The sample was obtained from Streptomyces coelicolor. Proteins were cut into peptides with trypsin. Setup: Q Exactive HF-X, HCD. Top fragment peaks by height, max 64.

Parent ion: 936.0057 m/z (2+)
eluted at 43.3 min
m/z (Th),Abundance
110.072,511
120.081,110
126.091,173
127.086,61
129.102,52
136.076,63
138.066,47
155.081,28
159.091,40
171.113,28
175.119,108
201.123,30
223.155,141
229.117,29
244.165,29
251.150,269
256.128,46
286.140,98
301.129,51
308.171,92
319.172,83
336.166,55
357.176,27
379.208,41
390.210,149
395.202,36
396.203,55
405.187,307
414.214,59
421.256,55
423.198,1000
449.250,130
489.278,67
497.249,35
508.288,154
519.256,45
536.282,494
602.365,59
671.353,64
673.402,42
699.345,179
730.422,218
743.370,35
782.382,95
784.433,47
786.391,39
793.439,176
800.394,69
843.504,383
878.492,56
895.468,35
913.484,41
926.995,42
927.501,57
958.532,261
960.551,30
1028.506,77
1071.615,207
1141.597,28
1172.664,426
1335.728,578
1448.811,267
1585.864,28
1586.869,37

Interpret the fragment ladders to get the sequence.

Precursor m/z 936.0057, charge 2+, neutral mass 1869.997 Da.

From a start of water plus a proton (19.018), the y ions read from the C-terminal end:
y1 175.119: +156.101 = R
y3 319.172: +144.053 = a mass that would fit G + S
y4 390.210: +71.038 = A
y5 489.278: +99.068 = V
y6 602.365: +113.087 = L/I
y7 673.402: +71.037 = A
y8 730.422: +57.020 = G
y9 843.504: +113.082 = L/I
y10 958.532: +115.028 = D
y11 1071.615: +113.083 = L/I
y12 1172.664: +101.049 = T
y13 1335.728: +163.064 = Y
y14 1448.811: +113.083 = L/I
y15 1585.864: +137.053 = H
Mass difference, last y ion to MH+: 285.14 = a mass that would fit E + R, or V + W

The b ions, taken from the N-terminus, build up from a proton (1.007):
b2 286.140: +285.133 = a mass that would fit E + R, or V + W
b3 423.198: +137.058 = H
b4 536.282: +113.084 = L/I
b5 699.345: +163.063 = Y
b6 800.394: +101.049 = T
b7 913.484: +113.090 = L/I
b8 1028.506: +115.022 = D
b9 1141.597: +113.091 = L/I

Result: [285.133]HLYTLDLGALVA[144.053]R, incomplete where a mass is shown. Mass does not tell L from I, so L stands for either.

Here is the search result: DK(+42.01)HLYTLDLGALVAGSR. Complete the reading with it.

285.133 Da is DK(+42.01), whose residues add up to 285.132.
144.053 Da is GS, whose residues add up to 144.053.
Calculated mass 1869.995 Da; observed 1869.997 Da.

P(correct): 0.99
Interpreted peaks:
110.072 → Imm-H
126.091 → Imm-K(ac)-NH3
136.076 → Imm-Y
171.113 → internal-LG
175.119 → y1
201.123 → internal-LD-CO
223.155 → internal-HL-CO
229.117 → internal-LD
251.150 → internal-HL
286.140 → b2
308.171 → internal-K(+42.01)H
319.172 → y3
357.176 → internal-DLGA
390.210 → y4
395.202 → a3
405.187 → b3-H2O
414.214 → internal-HLY
421.256 → internal-K(+42.01)HL
423.198 → b3
489.278 → y5
508.288 → a4
519.256 → b4-NH3
536.282 → b4
602.365 → y6
671.353 → a5
673.402 → y7
699.345 → b5
730.422 → y8
782.382 → b6-H2O
784.433 → y15-H2O 2+
793.439 → y15 2+
800.394 → b6
843.504 → y9
878.492 → y16 2+
895.468 → b7-H2O
913.484 → b7
926.995 → precursor-H2O 2+
927.501 → precursor-NH3 2+
958.532 → y10
1028.506 → b8
1071.615 → y11
1141.597 → b9
1172.664 → y12
1335.728 → y13
1448.811 → y14
1585.864 → y15
1586.869 → y15 M+1